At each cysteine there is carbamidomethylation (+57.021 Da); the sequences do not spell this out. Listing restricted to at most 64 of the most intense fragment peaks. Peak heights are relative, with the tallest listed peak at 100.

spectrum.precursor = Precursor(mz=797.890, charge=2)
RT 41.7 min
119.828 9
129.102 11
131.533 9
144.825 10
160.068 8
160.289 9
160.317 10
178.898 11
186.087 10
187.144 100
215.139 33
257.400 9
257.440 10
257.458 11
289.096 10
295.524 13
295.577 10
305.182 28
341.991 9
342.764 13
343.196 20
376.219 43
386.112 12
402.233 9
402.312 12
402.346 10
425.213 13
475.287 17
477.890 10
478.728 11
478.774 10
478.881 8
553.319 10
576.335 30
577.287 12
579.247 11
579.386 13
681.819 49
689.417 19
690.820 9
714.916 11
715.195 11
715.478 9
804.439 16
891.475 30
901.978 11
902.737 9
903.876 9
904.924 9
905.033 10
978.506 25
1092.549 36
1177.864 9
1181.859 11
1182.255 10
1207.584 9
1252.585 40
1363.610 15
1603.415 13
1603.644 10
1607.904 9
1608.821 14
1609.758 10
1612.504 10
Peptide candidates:
1. TLQCNSSDLTVAGTK (prob. 99%)
Molecular formula: C64H111N19O26S
Monoisotopic mass: 1593.7668 Da
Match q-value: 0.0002
From protein: Uncharacterized conserved protein (A0A0F7STM5)
Position in protein: 451-465
Neutral mass: 1593.765 Da
Residues whose order the peaks leave open: T1-L2, G13-K15
Peak identities: y3 = 305.18; y4 = 376.22; y5 = 475.29; y6 = 576.34; y7 = 689.42; y8 = 804.44; y9 = 891.48; y10 = 978.51; y11 = 1092.55; y12 = 1252.59; y13^2+ = 690.82; b2 = 215.14; b3 = 343.20; y1-H2O = 129.10; y13-NH3 = 1363.61; y13-H2O^2+ = 681.82; a2 = 187.14; QC internal = 289.10

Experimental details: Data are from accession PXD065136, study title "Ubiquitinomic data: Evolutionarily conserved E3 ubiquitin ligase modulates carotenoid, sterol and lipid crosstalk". The analysed material came from Phaffia rhodozyma. Proteins were proteolysed with trypsin. Instrument: Q Exactive HF-X (fragmentation by HCD).